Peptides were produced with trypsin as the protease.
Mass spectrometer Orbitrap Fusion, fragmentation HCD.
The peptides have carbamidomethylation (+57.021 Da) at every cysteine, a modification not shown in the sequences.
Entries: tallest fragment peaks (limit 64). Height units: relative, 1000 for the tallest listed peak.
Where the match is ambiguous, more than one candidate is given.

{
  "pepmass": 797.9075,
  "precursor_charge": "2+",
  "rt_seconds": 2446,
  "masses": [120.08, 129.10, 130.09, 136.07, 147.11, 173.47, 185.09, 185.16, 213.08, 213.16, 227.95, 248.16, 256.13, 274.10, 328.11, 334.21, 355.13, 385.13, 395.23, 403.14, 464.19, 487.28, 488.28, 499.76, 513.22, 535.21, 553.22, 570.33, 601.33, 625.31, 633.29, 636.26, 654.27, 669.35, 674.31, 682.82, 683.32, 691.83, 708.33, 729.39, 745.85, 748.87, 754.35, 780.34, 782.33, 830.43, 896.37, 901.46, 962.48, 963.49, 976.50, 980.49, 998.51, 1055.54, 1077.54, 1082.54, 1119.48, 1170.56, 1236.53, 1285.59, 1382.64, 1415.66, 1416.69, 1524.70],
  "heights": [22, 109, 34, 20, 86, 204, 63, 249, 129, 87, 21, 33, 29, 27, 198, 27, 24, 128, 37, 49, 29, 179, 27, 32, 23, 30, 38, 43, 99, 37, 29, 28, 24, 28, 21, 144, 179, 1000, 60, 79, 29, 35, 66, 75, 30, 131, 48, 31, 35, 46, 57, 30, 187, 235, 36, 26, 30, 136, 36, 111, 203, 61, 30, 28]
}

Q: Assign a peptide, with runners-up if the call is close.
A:
* VIPDDGPATQNPSGVK, probability 99%

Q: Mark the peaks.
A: 129.10 [y(1)-H2O], 130.09 [y(1)-NH3], 147.11 [y(1)], 185.09 [int. PS], 185.16 [a(2)], 213.08 [int. PD], 213.16 [b(2)], 328.11 [int. PDD], 385.13 [int. PDDG], 487.28 [y(5)], 499.76 [y(10)++], 553.22 [int. PDDGPA], 601.33 [y(6)], 682.82 [y(14)-H2O++], 683.32 [y(14)-NH3++], 691.83 [y(14)++], 729.39 [y(7)], 830.43 [y(8)], 901.46 [y(9)], 980.49 [y(10)-H2O], 998.51 [y(10)], 1055.54 [y(11)], 1170.56 [y(12)], 1285.59 [y(13)], 1382.64 [y(14)]

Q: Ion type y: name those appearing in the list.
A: y1, y5, y6, y7, y8, y9, y10, y11, y12, y13 and y14.

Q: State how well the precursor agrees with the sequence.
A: Expected m/z 797.9072; deviation +0.4 ppm.

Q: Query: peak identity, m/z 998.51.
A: m/z 998.51 is due to y(10), that is, the last 10 residues (PATQNPSGVK), charge 1+.

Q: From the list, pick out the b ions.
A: b2.